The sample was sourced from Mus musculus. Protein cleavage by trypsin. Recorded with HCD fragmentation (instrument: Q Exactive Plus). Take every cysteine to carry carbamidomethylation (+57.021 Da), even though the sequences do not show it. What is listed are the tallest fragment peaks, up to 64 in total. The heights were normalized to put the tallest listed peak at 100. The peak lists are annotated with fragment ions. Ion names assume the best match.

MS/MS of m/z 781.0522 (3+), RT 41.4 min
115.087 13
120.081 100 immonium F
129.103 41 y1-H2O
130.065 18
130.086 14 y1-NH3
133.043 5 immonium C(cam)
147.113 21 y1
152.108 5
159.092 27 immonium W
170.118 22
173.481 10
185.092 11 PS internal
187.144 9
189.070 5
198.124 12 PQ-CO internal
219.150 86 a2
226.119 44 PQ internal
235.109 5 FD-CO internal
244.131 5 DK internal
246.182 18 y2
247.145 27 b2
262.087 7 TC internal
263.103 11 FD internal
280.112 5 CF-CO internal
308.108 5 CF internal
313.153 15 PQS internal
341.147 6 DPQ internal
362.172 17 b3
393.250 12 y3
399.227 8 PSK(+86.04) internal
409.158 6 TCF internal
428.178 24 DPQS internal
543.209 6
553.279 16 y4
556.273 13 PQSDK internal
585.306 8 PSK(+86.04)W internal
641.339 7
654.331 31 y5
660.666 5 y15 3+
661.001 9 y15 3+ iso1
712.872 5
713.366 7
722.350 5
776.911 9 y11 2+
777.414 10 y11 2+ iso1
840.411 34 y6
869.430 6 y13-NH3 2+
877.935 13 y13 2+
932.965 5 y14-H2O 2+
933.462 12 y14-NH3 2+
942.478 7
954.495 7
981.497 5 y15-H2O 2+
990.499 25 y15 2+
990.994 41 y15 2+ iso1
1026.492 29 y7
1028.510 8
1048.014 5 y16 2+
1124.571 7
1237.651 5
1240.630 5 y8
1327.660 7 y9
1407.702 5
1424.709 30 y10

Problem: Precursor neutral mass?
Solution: Neutral mass: 2340.135 Da; formula: (m/z − 1.00728) × 3.

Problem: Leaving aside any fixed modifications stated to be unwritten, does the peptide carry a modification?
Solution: Yes, it carries hydroxyisobutyrylation on K11.

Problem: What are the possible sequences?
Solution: VFDPQSDKPSK(+86.04)WWTCFVK, 90%